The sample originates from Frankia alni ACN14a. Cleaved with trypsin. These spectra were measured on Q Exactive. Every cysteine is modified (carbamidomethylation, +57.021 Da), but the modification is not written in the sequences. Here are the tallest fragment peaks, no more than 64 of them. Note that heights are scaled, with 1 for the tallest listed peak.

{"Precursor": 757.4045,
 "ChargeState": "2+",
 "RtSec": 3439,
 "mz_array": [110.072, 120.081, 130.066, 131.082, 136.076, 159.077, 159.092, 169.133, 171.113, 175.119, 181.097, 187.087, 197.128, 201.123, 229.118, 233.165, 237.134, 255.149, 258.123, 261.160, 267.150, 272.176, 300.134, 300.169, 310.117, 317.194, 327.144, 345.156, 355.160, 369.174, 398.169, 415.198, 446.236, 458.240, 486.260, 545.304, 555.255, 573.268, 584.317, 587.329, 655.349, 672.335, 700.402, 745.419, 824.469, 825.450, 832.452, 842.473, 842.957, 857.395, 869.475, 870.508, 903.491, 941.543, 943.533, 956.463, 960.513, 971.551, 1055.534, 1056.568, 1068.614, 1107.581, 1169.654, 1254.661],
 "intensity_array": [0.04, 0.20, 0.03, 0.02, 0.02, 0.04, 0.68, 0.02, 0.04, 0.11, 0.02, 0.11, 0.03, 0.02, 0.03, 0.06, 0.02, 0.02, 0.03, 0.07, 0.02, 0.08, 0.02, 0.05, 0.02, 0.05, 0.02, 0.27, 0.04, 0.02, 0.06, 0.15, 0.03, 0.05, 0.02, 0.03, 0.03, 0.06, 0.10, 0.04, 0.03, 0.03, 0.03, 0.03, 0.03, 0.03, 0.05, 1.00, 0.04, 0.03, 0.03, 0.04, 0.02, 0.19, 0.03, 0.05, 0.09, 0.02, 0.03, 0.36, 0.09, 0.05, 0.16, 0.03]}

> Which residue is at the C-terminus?
Arginine, R.

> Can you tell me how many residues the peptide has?
The peptide is 14 residues long.

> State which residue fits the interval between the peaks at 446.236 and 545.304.
They sit 99.068 apart, and that matches valine (V) (residue mass 99.068).

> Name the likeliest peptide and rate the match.
SAWLDVPSLVEAAR
Confidence: 99%

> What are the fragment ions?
{"175.119": "y1+", "317.194": "y3+", "446.236": "y4+", "545.304": "y5+", "745.419": "y7+", "842.473": "y8+", "941.543": "y9+", "1056.568": "y10+", "1169.654": "y11+", "159.077": "b2+", "345.156": "b3+", "458.240": "b4+", "573.268": "b5+", "672.335": "b6+", "300.169": "y3-NH3+", "824.469": "y8-H2O+", "825.450": "y8-NH3+", "327.144": "b3-H2O+", "555.255": "b5-H2O+", "131.082": "a2+", "169.133": "internal VP-CO", "197.128": "internal VP", "201.123": "internal SL", "229.118": "internal LD", "258.123": "internal AW", "415.198": "internal WLD", "159.092": "imm(W)"}
Likely co-fragmented peptide: HVWVYDGVVFPTIGLNAVAGR, 3+, precursor 757.40. Ions: b2+ 237.134, y6+ 587.329, b7+ 857.395, b8+ 956.463, b9+ 1055.534, y11+ 1068.614